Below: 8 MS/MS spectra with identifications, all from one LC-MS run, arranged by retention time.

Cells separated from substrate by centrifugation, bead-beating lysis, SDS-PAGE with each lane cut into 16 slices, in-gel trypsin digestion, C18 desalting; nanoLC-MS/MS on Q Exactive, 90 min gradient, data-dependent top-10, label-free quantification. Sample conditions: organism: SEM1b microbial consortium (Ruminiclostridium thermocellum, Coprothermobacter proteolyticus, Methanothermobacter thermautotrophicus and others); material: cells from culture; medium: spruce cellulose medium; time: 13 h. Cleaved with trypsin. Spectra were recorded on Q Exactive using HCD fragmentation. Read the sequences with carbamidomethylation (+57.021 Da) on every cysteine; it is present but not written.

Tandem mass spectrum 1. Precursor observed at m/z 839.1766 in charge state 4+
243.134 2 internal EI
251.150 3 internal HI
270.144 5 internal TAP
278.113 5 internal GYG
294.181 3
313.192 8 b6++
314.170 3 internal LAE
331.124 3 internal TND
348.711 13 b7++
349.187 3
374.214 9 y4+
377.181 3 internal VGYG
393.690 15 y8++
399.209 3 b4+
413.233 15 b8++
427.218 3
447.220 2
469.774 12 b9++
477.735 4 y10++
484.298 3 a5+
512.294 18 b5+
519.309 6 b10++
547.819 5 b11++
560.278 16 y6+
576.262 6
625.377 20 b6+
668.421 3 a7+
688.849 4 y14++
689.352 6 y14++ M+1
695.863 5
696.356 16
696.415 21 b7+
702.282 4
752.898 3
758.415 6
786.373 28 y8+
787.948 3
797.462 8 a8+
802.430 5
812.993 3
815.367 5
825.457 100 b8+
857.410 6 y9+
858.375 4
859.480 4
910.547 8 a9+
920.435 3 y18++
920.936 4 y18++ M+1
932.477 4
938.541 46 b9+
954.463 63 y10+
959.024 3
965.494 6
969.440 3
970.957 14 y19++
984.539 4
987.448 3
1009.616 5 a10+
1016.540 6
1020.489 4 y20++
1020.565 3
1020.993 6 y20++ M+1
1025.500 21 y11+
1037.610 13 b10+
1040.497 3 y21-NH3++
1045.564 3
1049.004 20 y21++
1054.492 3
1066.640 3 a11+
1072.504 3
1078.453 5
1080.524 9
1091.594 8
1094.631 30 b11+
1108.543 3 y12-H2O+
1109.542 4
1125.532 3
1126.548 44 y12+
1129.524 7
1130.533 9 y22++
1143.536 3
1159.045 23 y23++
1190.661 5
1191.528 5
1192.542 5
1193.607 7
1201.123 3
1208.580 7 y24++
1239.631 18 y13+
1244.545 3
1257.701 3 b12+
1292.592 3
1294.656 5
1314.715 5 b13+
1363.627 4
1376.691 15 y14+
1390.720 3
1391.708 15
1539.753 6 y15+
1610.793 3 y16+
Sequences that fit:
* RGANILAEIVGYGVTNDAYHITAPAPEGEGAAR [0.99]
Mods: none
Matched intensity: 77%
Species: Acetivibrio thermocellus
Residues whose order the peaks leave open: R1-N4, N16-D17, P26-E27, G28-E29, G30-R33

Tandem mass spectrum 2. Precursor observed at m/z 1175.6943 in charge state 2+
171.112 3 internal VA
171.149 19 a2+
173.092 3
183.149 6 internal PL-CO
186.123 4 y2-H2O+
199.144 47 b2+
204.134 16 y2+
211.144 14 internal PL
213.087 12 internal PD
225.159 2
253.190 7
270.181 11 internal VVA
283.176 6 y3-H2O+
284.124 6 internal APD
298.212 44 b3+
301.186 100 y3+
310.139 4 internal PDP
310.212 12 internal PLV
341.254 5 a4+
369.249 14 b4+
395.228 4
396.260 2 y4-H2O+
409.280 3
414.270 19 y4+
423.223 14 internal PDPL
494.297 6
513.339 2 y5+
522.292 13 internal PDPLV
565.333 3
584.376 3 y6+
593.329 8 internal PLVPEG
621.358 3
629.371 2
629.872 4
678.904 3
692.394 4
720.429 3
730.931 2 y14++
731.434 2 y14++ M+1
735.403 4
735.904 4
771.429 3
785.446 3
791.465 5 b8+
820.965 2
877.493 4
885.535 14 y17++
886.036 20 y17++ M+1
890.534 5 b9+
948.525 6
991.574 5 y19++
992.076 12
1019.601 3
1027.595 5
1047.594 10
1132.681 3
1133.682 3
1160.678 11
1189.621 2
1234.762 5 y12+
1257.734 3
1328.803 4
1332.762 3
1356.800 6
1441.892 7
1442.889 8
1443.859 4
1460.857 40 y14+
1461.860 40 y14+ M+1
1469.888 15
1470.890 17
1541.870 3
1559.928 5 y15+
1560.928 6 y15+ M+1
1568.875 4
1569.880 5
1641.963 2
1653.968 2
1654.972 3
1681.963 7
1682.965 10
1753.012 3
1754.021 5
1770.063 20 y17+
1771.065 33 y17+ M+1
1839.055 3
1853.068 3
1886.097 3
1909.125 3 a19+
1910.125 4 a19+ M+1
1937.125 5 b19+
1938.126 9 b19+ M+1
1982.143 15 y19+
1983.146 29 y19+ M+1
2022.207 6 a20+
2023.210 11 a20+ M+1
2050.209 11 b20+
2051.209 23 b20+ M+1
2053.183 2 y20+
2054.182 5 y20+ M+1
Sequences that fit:
* VVVAPDPLVPEGRPNLLAVLPGK [0.99]
Mods: none
Matched intensity: 75%
Species: Coprothermobacter proteolyticus
Residues whose order the peaks leave open: P5-D6, P7-L8, P10-E11, G12-L17, G22-K23

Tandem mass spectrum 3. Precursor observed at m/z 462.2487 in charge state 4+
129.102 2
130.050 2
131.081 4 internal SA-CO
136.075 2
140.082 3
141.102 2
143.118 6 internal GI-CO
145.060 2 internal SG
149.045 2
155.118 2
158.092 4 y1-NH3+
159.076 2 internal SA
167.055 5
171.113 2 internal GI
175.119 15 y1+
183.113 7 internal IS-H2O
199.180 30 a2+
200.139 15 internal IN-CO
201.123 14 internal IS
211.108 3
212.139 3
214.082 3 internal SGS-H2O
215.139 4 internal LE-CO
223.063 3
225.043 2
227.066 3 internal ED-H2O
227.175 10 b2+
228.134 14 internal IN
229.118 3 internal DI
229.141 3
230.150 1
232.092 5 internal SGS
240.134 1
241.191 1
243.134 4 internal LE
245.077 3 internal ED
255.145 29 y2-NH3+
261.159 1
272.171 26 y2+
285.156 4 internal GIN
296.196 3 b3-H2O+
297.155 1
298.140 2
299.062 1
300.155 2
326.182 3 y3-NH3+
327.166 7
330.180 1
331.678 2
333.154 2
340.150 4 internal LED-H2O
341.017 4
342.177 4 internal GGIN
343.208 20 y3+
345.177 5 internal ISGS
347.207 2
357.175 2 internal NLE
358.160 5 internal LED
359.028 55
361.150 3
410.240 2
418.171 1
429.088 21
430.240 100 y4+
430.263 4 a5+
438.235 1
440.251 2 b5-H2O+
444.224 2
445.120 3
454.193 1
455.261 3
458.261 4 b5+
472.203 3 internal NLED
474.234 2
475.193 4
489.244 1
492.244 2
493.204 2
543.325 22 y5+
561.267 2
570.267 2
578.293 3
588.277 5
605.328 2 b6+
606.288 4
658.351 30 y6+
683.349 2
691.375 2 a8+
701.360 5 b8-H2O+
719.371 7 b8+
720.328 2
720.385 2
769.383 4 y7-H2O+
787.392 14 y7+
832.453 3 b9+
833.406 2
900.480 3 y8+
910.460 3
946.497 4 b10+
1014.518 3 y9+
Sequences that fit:
* LISGSFGGINLEDISAPR [0.95]
* LLSGSFGGINLEDISAPR [0.05]
I/L variants: identical fragment masses.
Mods: none
Matched intensity: 71%
Residues whose order the peaks leave open: S3-S5

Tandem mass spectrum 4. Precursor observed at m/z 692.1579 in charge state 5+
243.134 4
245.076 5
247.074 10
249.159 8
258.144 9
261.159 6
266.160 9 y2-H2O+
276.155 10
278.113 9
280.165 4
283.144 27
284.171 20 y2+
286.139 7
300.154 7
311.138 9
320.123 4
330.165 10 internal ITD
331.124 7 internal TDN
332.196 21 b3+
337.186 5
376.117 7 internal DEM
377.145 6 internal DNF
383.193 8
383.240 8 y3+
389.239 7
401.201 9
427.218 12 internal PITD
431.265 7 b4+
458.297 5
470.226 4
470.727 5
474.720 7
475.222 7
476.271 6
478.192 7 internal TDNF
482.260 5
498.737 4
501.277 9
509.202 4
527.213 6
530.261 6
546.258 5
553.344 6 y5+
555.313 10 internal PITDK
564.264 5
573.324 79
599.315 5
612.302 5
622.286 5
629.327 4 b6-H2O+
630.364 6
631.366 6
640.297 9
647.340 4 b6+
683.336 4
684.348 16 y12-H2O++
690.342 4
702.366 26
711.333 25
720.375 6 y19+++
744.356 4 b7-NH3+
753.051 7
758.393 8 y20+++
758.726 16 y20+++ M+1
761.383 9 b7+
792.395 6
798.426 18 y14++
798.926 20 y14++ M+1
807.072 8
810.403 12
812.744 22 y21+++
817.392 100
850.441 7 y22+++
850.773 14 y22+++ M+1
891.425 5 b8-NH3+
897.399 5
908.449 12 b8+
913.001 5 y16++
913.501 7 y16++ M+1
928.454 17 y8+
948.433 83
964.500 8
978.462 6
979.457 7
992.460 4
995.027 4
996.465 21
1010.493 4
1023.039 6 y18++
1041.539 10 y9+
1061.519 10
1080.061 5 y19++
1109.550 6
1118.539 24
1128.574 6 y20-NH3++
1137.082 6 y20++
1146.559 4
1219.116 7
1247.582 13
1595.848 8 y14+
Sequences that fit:
* AFIVTDNFLYNNGYTKPITDKLDEMGIVHK [0.99]
Mods: none
Matched intensity: 33%
Species: Acetivibrio thermocellus
Residues whose order the peaks leave open: A1-I3, T5-D6, G13-Y14, T15-K16, P17-K21, D23-M25, G26-I27, H29-K30

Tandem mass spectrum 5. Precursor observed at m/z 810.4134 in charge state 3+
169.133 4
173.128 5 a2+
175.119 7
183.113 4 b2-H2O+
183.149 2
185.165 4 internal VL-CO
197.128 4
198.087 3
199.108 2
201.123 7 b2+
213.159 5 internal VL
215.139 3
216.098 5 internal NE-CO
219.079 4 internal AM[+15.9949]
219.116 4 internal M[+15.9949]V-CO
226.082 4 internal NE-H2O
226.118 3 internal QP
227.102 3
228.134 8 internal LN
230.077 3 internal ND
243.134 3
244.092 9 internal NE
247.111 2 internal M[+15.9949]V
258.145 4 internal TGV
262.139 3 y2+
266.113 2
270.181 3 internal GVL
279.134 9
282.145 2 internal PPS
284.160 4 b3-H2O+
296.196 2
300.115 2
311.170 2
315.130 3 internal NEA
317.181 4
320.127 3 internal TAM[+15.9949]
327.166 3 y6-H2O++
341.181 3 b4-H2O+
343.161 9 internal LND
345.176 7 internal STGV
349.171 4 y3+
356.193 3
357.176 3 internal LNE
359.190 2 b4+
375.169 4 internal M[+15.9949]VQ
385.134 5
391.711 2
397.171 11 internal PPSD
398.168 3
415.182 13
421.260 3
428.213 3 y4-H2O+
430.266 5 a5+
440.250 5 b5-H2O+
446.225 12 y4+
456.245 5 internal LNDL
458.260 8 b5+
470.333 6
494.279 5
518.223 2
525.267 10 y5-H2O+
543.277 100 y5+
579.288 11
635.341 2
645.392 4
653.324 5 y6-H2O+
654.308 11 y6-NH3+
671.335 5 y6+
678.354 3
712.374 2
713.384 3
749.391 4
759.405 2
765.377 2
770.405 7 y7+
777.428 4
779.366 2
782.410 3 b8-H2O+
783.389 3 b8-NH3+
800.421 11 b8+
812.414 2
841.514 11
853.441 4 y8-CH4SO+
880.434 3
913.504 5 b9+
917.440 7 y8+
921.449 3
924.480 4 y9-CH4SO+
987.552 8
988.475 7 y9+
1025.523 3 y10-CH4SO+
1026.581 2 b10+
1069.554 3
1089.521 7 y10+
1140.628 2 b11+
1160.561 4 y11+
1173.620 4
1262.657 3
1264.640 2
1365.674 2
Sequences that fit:
* ISTGVLNDLLNEATAM[+15.9949]VQPPSDK [0.99]
Mods: oxidation on M16
Matched intensity: 67%
Species: Acetivibrio thermocellus
Residues whose order the peaks leave open: I1-S2, T3-G4, L6-D8, D22-K23

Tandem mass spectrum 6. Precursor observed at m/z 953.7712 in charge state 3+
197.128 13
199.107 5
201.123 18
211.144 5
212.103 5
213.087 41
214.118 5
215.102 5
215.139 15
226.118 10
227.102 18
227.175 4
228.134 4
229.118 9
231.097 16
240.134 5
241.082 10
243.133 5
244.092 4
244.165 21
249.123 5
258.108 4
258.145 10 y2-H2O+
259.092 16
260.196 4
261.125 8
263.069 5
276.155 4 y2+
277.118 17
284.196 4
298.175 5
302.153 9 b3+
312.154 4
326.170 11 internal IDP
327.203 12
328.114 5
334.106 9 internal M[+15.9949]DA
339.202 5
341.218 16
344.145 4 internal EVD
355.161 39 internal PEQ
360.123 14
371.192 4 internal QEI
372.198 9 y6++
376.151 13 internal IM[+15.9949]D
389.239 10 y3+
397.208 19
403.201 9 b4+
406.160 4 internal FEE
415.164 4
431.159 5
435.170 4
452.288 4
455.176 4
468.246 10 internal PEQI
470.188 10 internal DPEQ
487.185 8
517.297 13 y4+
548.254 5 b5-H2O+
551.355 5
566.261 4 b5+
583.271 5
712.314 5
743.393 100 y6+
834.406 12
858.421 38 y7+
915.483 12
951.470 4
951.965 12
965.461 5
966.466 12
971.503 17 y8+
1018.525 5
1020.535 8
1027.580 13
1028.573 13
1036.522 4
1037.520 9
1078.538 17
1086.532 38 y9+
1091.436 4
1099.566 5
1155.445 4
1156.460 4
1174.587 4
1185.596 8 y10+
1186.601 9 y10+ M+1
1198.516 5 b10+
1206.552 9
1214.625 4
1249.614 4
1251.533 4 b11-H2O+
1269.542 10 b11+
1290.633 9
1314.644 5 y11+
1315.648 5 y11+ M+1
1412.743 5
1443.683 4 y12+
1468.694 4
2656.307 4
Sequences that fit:
* GMLTYQEIM[+15.9949]DAFEEVDIDPEQIEK [0.99]
Mods: oxidation on M9
Matched intensity: 42%
Species: Acetivibrio thermocellus
Residues whose order the peaks leave open: G1-L3, Q6-D10, P19-E20, E23-K24

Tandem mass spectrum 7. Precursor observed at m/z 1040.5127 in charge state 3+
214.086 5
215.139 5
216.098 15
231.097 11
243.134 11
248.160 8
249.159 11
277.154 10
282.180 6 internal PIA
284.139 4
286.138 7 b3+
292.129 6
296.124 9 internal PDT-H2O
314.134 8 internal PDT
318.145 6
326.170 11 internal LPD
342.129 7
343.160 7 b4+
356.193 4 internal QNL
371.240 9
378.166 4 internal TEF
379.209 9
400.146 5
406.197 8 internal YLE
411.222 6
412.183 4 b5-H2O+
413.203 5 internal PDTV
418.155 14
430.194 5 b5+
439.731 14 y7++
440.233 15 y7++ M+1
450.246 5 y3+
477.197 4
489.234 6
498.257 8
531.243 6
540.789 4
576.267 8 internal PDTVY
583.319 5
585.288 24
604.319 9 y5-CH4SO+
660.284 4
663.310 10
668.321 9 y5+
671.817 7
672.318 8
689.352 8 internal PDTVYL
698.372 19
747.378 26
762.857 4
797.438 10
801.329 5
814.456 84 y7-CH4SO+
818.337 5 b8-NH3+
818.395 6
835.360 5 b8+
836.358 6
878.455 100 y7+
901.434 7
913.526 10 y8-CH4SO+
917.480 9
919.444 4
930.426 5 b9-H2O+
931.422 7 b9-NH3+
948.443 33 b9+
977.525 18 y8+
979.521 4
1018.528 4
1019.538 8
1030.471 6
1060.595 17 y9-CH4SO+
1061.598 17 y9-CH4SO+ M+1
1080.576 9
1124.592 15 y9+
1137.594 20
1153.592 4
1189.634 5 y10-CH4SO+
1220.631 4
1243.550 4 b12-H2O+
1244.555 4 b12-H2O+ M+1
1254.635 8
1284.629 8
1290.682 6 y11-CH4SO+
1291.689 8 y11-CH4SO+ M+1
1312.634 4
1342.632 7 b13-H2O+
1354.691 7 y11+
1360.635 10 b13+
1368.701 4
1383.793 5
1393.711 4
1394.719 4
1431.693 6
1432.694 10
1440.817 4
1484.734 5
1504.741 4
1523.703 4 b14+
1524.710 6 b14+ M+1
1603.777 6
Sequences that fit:
* DAVGSYQNLPDTVYLETEFVPIAM[+15.9949]FQR [0.90]
Mods: oxidation on M24
Matched intensity: 53%
Species: Acetivibrio thermocellus
Residues whose order the peaks leave open: D1-V3, Y6-N8, P10-V13, L15-E16, T17-E18, P21-I22, A23-M24, F25-R27

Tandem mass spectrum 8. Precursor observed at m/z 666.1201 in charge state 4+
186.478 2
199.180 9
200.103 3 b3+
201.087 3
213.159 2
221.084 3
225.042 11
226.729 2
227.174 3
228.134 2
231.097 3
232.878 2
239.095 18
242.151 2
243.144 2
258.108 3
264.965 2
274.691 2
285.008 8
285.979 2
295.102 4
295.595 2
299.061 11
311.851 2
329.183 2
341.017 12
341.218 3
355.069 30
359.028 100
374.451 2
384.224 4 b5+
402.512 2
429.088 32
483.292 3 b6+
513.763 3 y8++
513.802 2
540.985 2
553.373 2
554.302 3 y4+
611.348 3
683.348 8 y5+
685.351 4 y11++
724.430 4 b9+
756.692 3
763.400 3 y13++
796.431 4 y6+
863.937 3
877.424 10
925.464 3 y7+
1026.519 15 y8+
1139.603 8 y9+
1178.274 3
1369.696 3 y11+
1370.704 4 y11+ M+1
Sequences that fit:
* AGAALVLAGLVAEGVTEITEIEHIER [0.90]
Mods: none
Matched intensity: 19%
Species: Acetivibrio thermocellus
Residues whose order the peaks leave open: A1-A3, A4-L5, L7-G9, L10-E13, G14-V15, T16-E17, H23-R26